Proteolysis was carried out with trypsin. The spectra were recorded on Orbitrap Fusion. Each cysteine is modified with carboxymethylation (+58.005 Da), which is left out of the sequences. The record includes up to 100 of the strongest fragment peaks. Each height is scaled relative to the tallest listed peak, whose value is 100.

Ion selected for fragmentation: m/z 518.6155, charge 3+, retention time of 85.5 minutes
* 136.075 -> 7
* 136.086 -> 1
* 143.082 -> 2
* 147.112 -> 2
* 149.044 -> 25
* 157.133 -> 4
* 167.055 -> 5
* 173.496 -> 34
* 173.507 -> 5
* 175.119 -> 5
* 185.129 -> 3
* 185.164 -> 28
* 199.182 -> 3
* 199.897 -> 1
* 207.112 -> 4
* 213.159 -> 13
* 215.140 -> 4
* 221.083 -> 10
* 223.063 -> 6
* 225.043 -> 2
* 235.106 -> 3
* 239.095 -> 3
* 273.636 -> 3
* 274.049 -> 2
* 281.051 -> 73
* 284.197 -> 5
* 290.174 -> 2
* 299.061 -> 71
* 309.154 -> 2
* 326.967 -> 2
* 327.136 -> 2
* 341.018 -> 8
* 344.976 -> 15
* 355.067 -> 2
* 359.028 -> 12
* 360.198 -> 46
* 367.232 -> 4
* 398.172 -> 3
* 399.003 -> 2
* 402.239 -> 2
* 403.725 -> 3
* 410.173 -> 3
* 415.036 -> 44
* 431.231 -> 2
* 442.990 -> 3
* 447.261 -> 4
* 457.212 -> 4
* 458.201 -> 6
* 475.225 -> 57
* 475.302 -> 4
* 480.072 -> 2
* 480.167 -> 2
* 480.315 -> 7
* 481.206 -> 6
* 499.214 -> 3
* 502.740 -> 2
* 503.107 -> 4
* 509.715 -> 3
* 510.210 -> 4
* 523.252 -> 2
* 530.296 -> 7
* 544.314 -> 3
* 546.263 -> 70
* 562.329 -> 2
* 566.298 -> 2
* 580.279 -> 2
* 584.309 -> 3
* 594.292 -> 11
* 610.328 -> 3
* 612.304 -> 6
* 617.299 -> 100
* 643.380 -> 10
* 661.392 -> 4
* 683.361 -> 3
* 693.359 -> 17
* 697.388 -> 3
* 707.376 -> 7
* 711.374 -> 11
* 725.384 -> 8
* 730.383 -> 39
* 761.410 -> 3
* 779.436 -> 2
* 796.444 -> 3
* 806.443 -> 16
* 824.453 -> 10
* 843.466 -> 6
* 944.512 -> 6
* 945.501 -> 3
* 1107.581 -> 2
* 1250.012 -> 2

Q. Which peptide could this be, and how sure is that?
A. LVAYYTLIAAN[+0.9840]GQR - almost certain

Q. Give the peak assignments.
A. 136.075: imm Y, 143.082: int. AA, 157.133: int. IA-CO, 175.119: y1, 185.129: int. IA, 185.164: a2, 207.112: int. AY-CO, 213.159: b2, 215.140: int. TL, 235.106: int. AY, 273.636: y5^2, 284.197: b3, 309.154: y6^2, 327.136: int. YY, 360.198: y3, 398.172: int. AYY, 447.261: b4, 457.212: y4-H2O, 458.201: y4-NH3, 475.225: y4, 499.214: int. AYYT, 546.263: y5, 610.328: b5, 617.299: y6, 693.359: b6-H2O, 711.374: b6, 730.383: y7, 806.443: b7-H2O, 824.453: b7, 843.466: y8, 944.512: y9, 1107.581: y10

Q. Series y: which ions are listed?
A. y1, y3, y4, y5, y6, y7, y8, y9 and y10.